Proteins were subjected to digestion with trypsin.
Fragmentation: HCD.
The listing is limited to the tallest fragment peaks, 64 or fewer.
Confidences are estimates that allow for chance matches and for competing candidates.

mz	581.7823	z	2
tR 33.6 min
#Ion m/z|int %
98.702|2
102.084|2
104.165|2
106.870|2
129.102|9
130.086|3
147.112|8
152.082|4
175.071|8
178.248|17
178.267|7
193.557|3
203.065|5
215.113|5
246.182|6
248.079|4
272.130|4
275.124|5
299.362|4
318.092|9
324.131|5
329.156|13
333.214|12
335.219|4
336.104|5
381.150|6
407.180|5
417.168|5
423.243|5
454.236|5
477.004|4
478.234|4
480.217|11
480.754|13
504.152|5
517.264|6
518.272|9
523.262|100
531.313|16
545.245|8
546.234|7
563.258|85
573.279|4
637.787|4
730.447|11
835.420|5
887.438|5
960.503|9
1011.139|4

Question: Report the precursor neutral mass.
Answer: 1161.550 Da, from (m/z − 1.00728) × 2.

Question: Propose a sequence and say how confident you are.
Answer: DSN(+0.98)DAKPSTVK
Estimated probability: 99%
Lower-ranked matches: nothing close

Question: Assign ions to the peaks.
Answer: 147.112: y1 +K; 246.182: y2 +V; 531.313: y5 +PST; 730.447: y7 +AK; 423.243: y8(2+) +D; 960.503: y9 +N(+0.98); 480.754: y9(2+); 203.065: b2 +DS; 318.092: b3 +N(+0.98); 504.152: b5 +DA; 129.102: y1-H2O; 130.086: y1-NH3; 175.071: a2; 573.279: prec-NH3(2+)

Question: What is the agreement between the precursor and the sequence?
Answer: The error is -1.1 ppm relative to the theoretical m/z of 581.7829.

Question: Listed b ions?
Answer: b2, b3 and b5.

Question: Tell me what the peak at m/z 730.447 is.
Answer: The ion observed at m/z 730.447 is y7. It represents the last 7 residues (AKPSTVK), charge 1+.